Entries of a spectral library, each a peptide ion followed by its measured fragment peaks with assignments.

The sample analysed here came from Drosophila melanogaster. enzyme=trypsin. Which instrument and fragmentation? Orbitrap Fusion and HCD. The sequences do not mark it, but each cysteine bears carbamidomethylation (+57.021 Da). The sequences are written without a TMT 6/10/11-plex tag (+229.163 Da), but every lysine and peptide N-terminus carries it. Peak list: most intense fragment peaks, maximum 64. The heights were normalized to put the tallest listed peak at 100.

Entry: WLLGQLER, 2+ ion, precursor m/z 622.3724
- 110.07 8
- 112.09 10 [Imm-R-NH3]
- 115.09 4
- 116.07 6
- 120.08 15
- 136.08 8
- 139.52 4
- 141.27 5
- 143.40 4
- 158.09 16 [y1-NH3]
- 159.09 9 [Imm-W]
- 173.15 6
- 175.12 59 [y1]
- 176.16 9
- 186.09 7
- 186.15 8
- 197.13 4
- 227.18 7
- 227.96 15
- 227.97 8
- 230.17 100 [cleaved tag]
- 243.13 7
- 269.12 9
- 299.17 11 [internal-LGQ]
- 304.16 4 [y2]
- 343.25 15
- 376.28 19
- 388.25 17 [a1]
- 400.22 7 [y3-NH3]
- 416.25 33 [b1]
- 420.71 6
- 447.31 8
- 456.34 11
- 525.90 4
- 529.33 28 [b2]
- 560.40 8
- 585.30 5 [y5-NH3]
- 585.38 19
- 602.33 14 [y5]
- 642.42 22 [b3]
- 659.47 7
- 684.45 9
- 698.38 5 [y6-NH3]
- 699.44 23 [b4]
- 715.41 19 [y6]
- 716.47 10
- 788.51 7
- 797.53 10
- 799.50 11 [a5]
- 808.50 5
- 827.50 36 [b5]
- 828.49 36 [y7]
- 901.59 11
- 940.58 10 [b6]
- 948.73 4
- 1014.57 23
- 1068.58 12
- 1085.61 64
- 1085.70 4
- 1086.70 8
- 1088.62 27
- 1088.71 5
- 1089.71 6
- 1095.80 5
Certainty: 99%

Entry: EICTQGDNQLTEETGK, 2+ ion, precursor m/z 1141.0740
- 138.05 6
- 173.15 7
- 175.12 5
- 176.16 10
- 188.16 9
- 227.96 18
- 230.17 100 [cleaved tag]
- 288.20 9
- 331.22 30 [a1]
- 359.21 97 [b1]
- 376.28 18 [y1]
- 398.13 5
- 415.16 6 [internal-QGDN]
- 433.30 38 [y2]
- 444.30 24 [a2]
- 472.30 53 [b2]
- 534.34 48 [y3]
- 541.32 6
- 604.33 25 [a3]
- 632.33 50 [b3]
- 642.37 6
- 645.38 10 [y4-H2O]
- 663.39 40 [y4]
- 689.35 7
- 705.38 12 [a4]
- 715.37 6 [b4-H2O]
- 733.37 33 [b4]
- 750.40 12
- 774.42 9 [y5-H2O]
- 792.43 30 [y5]
- 833.44 14 [a5]
- 861.43 30 [b5]
- 875.47 8 [y6-H2O]
- 893.48 62 [y6]
- 918.45 14 [b6]
- 988.55 5 [y7-H2O]
- 1006.56 28 [y7]
- 1033.48 67 [b7]
- 1050.51 7
- 1117.59 7 [y8-NH3]
- 1119.06 8
- 1119.53 6 [a8]
- 1123.56 7
- 1132.06 20 [prec-H2O^2]
- 1134.62 13 [y8]
- 1147.52 22 [b8]
- 1164.55 14
- 1247.59 8 [a9]
- 1248.67 28 [y9]
- 1258.55 7 [b9-NH3]
- 1275.58 32 [b9]
- 1363.69 8 [y10]
- 1388.67 13 [b10]
- 1420.71 33 [y11]
- 1489.72 5 [b11]
- 1531.75 5 [y12-NH3]
- 1548.77 6 [y12]
- 1600.76 5 [b12-H2O]
- 1618.76 8 [b12]
- 1649.82 11 [y13]
- 1747.80 9 [b13]
- 1809.86 9 [y14]
- 2105.98 7
- 2123.01 12
Certainty: 99%

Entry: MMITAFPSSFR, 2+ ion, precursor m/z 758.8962
- 110.07 6
- 112.09 6 [Imm-R-NH3]
- 120.08 47 [Imm-F]
- 136.08 6
- 157.10 7 [internal-PS-CO]
- 158.09 11 [y1-NH3]
- 167.08 9 [internal-PS-H2O]
- 173.15 6
- 175.12 48 [y1]
- 176.16 7
- 185.09 7 [internal-PS]
- 188.16 7
- 190.10 6
- 207.11 11 [internal-SF-CO]
- 227.95 7
- 227.96 11
- 230.17 100 [cleaved tag]
- 235.11 5 [internal-SF]
- 245.13 9 [internal-MI]
- 254.11 12 [internal-PSS-H2O]
- 272.12 7 [internal-PSS]
- 305.16 9 [y2-NH3]
- 333.21 25 [a1]
- 345.19 6
- 361.21 43 [b1]
- 376.28 8
- 391.20 6
- 401.18 5
- 409.22 5 [y3]
- 464.26 6 [a2]
- 492.25 36 [b2]
- 576.28 23 [y5-NH3]
- 577.34 4 [a3]
- 593.30 14 [y5]
- 605.33 23 [b3]
- 646.34 5
- 662.36 7
- 688.37 5 [b4-H2O]
- 689.37 6
- 706.38 32 [b4]
- 724.35 9
- 737.39 4
- 740.37 7 [y6]
- 741.38 9
- 777.42 36 [b5]
- 811.41 7 [y7]
- 812.42 7 [y7 iso1]
- 896.49 7 [a6]
- 912.46 15 [y8]
- 913.46 22
- 924.49 18 [b6]
- 925.49 23
- 1026.54 19
- 1156.58 9 [y10]
- 1157.58 36
- 1287.62 6
- 1288.62 16
- 1316.62 4
- 1341.64 5
- 1342.64 6
- 1345.65 10
- 1359.66 46
- 1360.66 51
- 1362.67 28
Certainty: 99%

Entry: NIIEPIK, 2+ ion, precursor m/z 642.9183
- 110.07 13
- 120.08 17
- 124.09 68
- 136.08 7
- 155.08 6
- 173.15 9
- 175.12 11
- 176.16 6
- 186.15 6
- 198.09 5
- 198.24 5
- 209.10 5
- 227.96 18
- 230.17 100 [cleaved tag]
- 269.96 5
- 273.21 10
- 281.12 5
- 301.21 11
- 316.22 7 [a1]
- 341.69 5
- 343.25 7
- 343.77 5
- 344.21 29 [b1]
- 358.23 6 [y4^2]
- 365.24 5
- 376.28 46 [y1]
- 377.24 9
- 386.09 5
- 393.23 13
- 402.25 29
- 420.25 9
- 428.25 5
- 429.30 17 [a2]
- 442.25 58
- 457.30 28 [b2]
- 470.76 42
- 473.33 7
- 487.31 11
- 487.34 12
- 490.32 9
- 513.30 15
- 515.34 27
- 527.30 5
- 542.35 8
- 547.61 5
- 570.38 20 [b3]
- 586.38 32
- 586.41 53 [y3]
- 589.39 18
- 603.37 8
- 634.41 7 [prec-NH3^2]
- 690.44 5
- 697.44 13 [y4-H2O]
- 699.43 29 [b4]
- 704.42 5
- 715.45 15 [y4]
- 732.41 57
- 828.54 11 [y5]
- 941.62 6 [y6]
- 962.50 6
- 963.51 8
- 1126.61 7
- 1126.70 8
- 1129.71 6
Certainty: 98%